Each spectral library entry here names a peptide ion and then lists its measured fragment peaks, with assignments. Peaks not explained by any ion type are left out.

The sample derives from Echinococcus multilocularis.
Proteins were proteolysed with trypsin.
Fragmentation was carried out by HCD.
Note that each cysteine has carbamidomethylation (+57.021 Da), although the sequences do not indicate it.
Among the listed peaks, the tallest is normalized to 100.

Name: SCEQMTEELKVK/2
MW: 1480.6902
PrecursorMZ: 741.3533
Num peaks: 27
102.06 20 immonium E
129.10 63 y1-H2O
130.09 23 y1-NH3
147.11 35 y1
220.08 27 a2
228.17 9 y2-H2O
240.10 13 EQ-H2O internal
242.19 11 LK internal
246.18 30 y2
248.07 100 b2
258.11 18 EQ internal
290.08 11 CE internal
360.14 16 TEE internal
374.28 33 y3
377.11 33 b3
418.14 11 CEQ internal
487.36 23 y4
505.17 19 b4
608.81 10 y10-H2O(2+)
616.40 14 y5
745.45 18 y6
846.49 53 y7
977.53 50 y8
1088.56 24 y9-NH3
1105.59 22 y9
1216.62 11 y10-H2O
1234.64 33 y10
Confidence: 99%

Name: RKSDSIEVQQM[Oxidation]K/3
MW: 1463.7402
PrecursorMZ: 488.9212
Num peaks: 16
101.07 56 immonium Q
102.06 38 immonium E
129.10 100 y1-H2O
130.09 38 y1-NH3
294.15 61 y2
404.20 49 y3-H2O
487.26 91 b4
533.24 60 y4-NH3
550.27 50 y4
556.29 59 b5-H2O
574.29 75 b5
585.33 58 y5-CH4SO
649.33 54 y5
714.38 80 y6-CH4SO
778.37 77 y6
816.42 80 b7
Confidence: 99%

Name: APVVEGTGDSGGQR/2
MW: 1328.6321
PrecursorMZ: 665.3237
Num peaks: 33
141.10 45 a2
169.10 96 b2
169.13 38 PV-CO internal
171.15 10 VV-CO internal
175.12 14 y1
197.13 35 PV internal
199.14 7 VV internal
201.12 4 VE-CO internal
229.12 6 VE internal
240.17 9 a3
250.16 9 b3-H2O
268.17 69 b3
296.20 21 PVV internal
339.24 22 a4
367.23 23 b4
417.22 4 y4
425.24 9 PVVE internal
468.28 4 a5
496.28 9 b5
504.25 57 y5
619.28 5 y6
629.81 4 y13(2+)
676.30 24 y7
777.35 21 y8
816.36 5 y9-H2O
817.35 5 y9-NH3
834.37 95 y9
945.40 17 y10-H2O
963.41 100 y10
1044.46 4 y11-H2O
1045.46 4 y11-NH3
1062.48 80 y11
1161.55 26 y12
Confidence: 99%

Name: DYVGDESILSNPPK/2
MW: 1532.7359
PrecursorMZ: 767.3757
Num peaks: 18
129.10 23 y1-H2O
130.09 6 y1-NH3
136.08 30 immonium Y
147.11 11 y1
201.12 7 SI internal
244.17 18 y2
251.10 100 a2
272.12 7 VGD internal
279.10 59 b2
341.22 83 y3
378.17 5 b3
438.24 7 y4-NH3
455.26 9 y4
542.29 13 y5
655.38 16 y6
855.50 11 y8
984.54 7 y9
1156.58 25 y11
Confidence: 99%